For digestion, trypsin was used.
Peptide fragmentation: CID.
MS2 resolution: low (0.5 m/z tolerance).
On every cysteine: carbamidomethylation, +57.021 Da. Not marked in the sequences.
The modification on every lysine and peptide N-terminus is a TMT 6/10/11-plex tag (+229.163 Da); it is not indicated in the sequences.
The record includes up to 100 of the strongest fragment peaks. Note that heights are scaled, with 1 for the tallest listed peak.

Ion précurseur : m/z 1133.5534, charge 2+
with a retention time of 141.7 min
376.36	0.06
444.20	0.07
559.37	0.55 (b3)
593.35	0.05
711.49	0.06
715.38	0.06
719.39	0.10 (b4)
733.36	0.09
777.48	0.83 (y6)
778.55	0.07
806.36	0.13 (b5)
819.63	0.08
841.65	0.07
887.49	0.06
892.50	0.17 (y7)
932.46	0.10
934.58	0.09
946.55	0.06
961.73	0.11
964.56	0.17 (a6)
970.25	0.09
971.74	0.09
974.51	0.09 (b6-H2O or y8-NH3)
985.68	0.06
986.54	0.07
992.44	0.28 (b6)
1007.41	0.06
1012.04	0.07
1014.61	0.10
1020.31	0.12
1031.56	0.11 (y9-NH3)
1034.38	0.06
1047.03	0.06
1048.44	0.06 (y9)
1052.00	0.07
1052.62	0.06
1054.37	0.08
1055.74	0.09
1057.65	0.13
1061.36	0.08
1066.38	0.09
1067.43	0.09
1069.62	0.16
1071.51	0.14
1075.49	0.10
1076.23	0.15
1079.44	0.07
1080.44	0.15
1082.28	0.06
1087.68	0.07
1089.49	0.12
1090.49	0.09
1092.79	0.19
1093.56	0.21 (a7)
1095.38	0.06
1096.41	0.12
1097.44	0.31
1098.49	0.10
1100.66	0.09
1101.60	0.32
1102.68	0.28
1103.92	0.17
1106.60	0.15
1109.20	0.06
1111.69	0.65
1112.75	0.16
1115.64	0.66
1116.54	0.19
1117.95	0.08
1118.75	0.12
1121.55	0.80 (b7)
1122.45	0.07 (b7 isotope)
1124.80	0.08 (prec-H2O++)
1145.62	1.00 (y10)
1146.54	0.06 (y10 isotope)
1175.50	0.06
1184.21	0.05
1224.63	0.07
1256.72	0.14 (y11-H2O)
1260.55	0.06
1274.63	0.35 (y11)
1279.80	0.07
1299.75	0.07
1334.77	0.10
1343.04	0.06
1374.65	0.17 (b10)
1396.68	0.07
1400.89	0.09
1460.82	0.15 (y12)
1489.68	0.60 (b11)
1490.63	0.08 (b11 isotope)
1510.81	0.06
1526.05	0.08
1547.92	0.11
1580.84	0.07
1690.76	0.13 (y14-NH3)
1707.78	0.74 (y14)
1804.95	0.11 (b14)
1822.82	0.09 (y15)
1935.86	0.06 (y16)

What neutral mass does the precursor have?
The value is 2265.092 Da, the product of (m/z − 1.00728) and 2.

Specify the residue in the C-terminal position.
Arginine (R)

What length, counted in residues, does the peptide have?
Its length is 17 residues.

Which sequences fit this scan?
{"TLDCSWEPGVDTTLTWR": "99%"}

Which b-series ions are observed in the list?
b3, b4, b5, b6, b7, b10, b11 and b14.

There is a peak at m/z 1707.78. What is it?
m/z 1707.78: y14, the last 14 residues (CSWEPGVDTTLTWR), charge 1+.

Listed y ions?
y6, y7, y9, y10, y11, y12, y14, y15 and y16.